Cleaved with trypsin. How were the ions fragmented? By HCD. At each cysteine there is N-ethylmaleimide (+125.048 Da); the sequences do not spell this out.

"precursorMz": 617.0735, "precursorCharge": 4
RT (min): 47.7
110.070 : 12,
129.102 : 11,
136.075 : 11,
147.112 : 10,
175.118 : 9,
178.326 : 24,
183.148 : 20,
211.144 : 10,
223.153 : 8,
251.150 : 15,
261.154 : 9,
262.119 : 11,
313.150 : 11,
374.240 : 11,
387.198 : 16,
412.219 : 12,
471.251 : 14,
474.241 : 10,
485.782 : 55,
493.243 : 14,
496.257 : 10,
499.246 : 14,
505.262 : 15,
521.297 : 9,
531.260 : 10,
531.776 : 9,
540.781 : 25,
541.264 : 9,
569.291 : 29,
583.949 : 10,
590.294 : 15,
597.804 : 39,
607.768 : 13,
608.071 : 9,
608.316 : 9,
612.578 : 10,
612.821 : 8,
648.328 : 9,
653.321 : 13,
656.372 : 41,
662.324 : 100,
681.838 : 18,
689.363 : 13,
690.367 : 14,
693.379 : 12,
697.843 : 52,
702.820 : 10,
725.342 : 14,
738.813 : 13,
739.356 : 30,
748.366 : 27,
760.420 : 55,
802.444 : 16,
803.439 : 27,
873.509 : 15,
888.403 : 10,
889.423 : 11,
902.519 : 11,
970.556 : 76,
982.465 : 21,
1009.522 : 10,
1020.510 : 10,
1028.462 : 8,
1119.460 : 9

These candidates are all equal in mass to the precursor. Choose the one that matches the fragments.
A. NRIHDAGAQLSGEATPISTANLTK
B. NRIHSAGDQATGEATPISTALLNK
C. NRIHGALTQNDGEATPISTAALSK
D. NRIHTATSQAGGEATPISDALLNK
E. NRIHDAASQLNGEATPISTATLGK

Select D (NRIHTATSQAGGEATPISDALLNK).

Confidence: 99%
What each peak is:
147.112: y1
261.154: y2
374.240: y3
760.420: y7
873.509: y8
970.556: y9
485.782: y9++
521.297: b4
693.379: b6
1009.522: b9
505.262: b9++
540.781: b10++
569.291: b11++
597.804: b12++
662.324: b13++
697.843: b14++
748.366: b15++
499.246: b15+++
129.102: y1-H2O
496.257: b9-H2O++
531.776: b10-H2O++
653.321: b13-H2O++
739.356: b15-H2O++
612.821: prec-NH3++++
183.148: internal PI-CO
211.144: internal PI
251.150: internal IH
110.070: imm. H